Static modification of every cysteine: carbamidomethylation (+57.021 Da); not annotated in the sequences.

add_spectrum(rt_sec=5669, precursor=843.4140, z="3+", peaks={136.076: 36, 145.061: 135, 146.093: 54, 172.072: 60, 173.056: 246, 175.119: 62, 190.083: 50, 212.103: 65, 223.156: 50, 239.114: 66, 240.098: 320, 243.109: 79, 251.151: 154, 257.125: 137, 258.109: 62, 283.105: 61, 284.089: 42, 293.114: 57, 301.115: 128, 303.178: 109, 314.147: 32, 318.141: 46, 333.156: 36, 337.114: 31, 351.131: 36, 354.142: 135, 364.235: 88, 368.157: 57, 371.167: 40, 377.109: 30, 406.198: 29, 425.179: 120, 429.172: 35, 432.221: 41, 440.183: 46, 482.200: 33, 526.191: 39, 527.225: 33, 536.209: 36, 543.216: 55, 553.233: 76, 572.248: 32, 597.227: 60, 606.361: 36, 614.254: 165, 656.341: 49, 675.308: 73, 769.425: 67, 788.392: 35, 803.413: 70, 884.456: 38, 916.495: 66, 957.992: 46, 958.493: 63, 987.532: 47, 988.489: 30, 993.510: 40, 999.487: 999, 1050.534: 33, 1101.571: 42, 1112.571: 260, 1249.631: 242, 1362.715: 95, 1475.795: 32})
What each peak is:
* 175.119 = y1 +R
* 303.178 = y2 +Q
* 432.221 = y3 +E
* 675.308 = y5 +NE
* 788.392 = y6 +L
* 999.487 = y8 +PN
* 1112.571 = y9 +L
* 1249.631 = y10 +H
* 1362.715 = y11 +L
* 1475.795 = y12 +I
* 884.456 = y14^2 +YE
* 957.992 = y15^2 +F
* 993.510 = y16^2 +A
* 1050.534 = y17^2 +N
* 173.056 = b1 +(carb)-E
* 301.115 = b2 +Q
* 429.172 = b3 +Q
* 543.216 = b4 +N
* 614.254 = b5 +A
* 283.105 = b2-H2O
* 284.089 = b2-NH3
* 526.191 = b4-NH3
* 597.227 = b5-NH3
* 145.061 = a1
* 212.103 = PN internal
* 223.156 = LH-CO internal
* 240.098 = EQ-H2O internal
* 243.109 = QN internal
* 251.151 = LH internal
* 257.125 = QQ internal
* 258.109 = EQ internal
* 293.114 = YE internal
* 314.147 = QNA internal
* 333.156 = NAF internal
* 364.235 = ILH internal
* 371.167 = QQN internal
* 406.198 = YEI internal
* 440.183 = FYE internal
* 136.076 = Y immonium
* 958.493 = y15^2+i
Peptide: (carb)-EQQNAFYEILHLPNLNEEQR - 90%
Chemical formula: C110H166N32O37
Monoisotopic mass: 2527.2092 Da
Mass error: +4.3 ppm
Cleavages seen: 16 of 19
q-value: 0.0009
Protein match: Immunoglobulin G-binding protein A (spa, P38507)
Taxon: Staphylococcus aureus

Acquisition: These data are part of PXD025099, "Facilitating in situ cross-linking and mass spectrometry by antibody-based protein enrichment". The sample analysed here came from Homo sapiens. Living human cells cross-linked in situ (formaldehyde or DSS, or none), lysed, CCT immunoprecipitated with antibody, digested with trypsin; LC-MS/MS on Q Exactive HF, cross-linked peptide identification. Digested with trypsin. Setup: Q Exactive HF, HCD.